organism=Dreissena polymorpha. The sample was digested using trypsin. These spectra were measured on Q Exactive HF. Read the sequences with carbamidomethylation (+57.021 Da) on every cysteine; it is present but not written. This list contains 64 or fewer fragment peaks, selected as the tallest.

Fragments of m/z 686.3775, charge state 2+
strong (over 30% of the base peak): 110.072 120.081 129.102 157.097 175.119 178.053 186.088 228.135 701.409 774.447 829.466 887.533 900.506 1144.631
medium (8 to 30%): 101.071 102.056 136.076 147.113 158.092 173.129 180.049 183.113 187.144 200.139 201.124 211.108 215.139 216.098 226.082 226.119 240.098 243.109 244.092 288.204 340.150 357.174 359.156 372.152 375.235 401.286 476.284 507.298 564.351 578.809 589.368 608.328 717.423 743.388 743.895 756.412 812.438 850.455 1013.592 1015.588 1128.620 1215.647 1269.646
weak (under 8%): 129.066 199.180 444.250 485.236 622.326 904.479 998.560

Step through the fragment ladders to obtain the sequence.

Neutral mass 1370.740 Da (precursor m/z 686.3775, 2+).

Start at 19.018 (water plus a proton) and follow the y series from the C-terminus:
y1 175.119: +156.101 = R
y2 288.204: +113.085 = L/I
y3 401.286: +113.082 = L/I
y4 564.351: +163.065 = Y
y5 701.409: +137.058 = H
y6 829.466: +128.057 = Q
y7 900.506: +71.040 = A
y8 1013.592: +113.086 = L/I
y9 1128.620: +115.028 = D
y10 1215.647: +87.027 = S
The last y ion falls 156.10 short of MH+, which corresponds to possibly R, or G + V

For the b series, read from the N-terminus and start from a proton (1.007):
b ion 157.097: +156.090 = possibly R, or G + V
b ion 359.156: +202.059 = possibly A + M, or D + S

Partial sequence: [156.090]SDLAQHYLLR. L = Leu or Ile.

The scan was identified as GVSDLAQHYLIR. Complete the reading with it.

GV weighs 156.090, for the gap of 156.090.
The whole peptide comes to 1370.731 Da, against 1370.740 measured.

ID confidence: 90%
Assignments: {"175.119": "y1", "288.204": "y2", "401.286": "y3", "564.351": "y4", "701.409": "y5", "829.466": "y6", "900.506": "y7", "1013.592": "y8", "507.298": "y8²⁺", "1128.620": "y9", "1215.647": "y10", "608.328": "y10²⁺", "157.097": "b2", "359.156": "b4", "158.092": "y1-NH3", "812.438": "y6-NH3", "226.119": "b3-H2O", "129.102": "a2", "101.071": "imm Q", "110.072": "imm H", "136.076": "imm Y"}